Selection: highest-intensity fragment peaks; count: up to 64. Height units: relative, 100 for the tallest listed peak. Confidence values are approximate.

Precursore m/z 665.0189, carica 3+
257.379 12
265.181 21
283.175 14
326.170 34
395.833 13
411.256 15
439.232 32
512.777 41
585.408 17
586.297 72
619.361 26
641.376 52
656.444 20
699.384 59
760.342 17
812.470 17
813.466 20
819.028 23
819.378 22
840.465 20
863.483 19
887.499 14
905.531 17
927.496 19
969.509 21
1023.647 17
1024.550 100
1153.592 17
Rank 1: MPLSLVAQEPDLLFYTR
Estimated confidence: 99%
PTMs: none
Intensity explained: 63%
Bonds covered: 8 of 16
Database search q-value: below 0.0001
Source protein: Methyltransferase domain-containing protein (MXAN_1348, Q1DCL8)
Residues: 44-60
Taxon: Myxococcus xanthus
Assigned peaks:
257.379 12 (unassigned)
265.181 21 (unassigned)
283.175 14 (unassigned)
326.170 34 (int PDL)
395.833 13 (unassigned)
411.256 15 (unassigned)
439.232 32 (y(3))
512.777 41 (y(8)++)
585.408 17 (unassigned)
586.297 72 (y(4))
619.361 26 (unassigned)
641.376 52 (b(6))
656.444 20 (unassigned)
699.384 59 (y(5))
760.342 17 (unassigned)
812.470 17 (y(6))
813.466 20 (unassigned)
819.028 23 (unassigned)
819.378 22 (unassigned)
840.465 20 (b(8))
863.483 19 (unassigned)
887.499 14 (unassigned)
905.531 17 (unassigned)
927.496 19 (y(7))
969.509 21 (b(9))
1023.647 17 (unassigned)
1024.550 100 (y(8))
1153.592 17 (y(9))

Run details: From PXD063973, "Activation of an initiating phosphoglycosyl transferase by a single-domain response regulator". Taxon: Myxococcus xanthus DK 1622. Recorded for this sample: strain: DK1622 background; material: cells. Digestion protease: trypsin. The instrument was Orbitrap Exploris 480, and the fragmentation method was HCD.